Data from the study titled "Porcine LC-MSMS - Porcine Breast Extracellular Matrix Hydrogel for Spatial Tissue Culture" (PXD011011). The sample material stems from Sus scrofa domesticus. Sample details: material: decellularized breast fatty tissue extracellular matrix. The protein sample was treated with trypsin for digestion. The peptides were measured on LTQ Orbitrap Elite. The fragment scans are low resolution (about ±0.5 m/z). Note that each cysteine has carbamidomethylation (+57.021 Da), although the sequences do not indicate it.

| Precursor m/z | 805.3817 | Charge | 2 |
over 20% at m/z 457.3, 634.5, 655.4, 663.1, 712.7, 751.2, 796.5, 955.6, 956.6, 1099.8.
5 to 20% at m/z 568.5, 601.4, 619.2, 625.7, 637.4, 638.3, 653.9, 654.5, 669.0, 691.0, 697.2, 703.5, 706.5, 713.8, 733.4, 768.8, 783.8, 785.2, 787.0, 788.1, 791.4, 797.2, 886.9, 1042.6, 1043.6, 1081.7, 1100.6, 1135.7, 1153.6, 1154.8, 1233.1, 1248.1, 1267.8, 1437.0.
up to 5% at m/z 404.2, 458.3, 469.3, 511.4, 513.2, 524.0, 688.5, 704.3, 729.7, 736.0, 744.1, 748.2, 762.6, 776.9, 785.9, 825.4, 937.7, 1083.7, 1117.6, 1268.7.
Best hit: GEVGPAGSP[Oxidation]GPSGSPGQR
Probability: 0.70
Observed mass: 1608.749 Da
What each peak is: {"457.3": "y4", "601.4": "y6", "688.5": "y7", "955.6": "y10", "1042.6": "y11", "1099.8": "y12", "1267.8": "y14", "634.5": "y14^2", "663.1": "y15^2", "712.7": "y16^2", "511.4": "b6", "568.5": "b7", "655.4": "b8", "1153.6": "b14", "937.7": "y10-H2O", "1081.7": "y12-H2O", "653.9": "y15-H2O^2", "637.4": "b8-H2O", "1135.7": "b14-H2O", "796.5": "p-H2O^2", "458.3": "y4 iso1", "638.3": "b8-H2O iso1", "956.6": "y10 iso1", "1043.6": "y11 iso1", "1100.6": "y12 iso1", "1154.8": "b14 iso1", "1268.7": "y14 iso1"}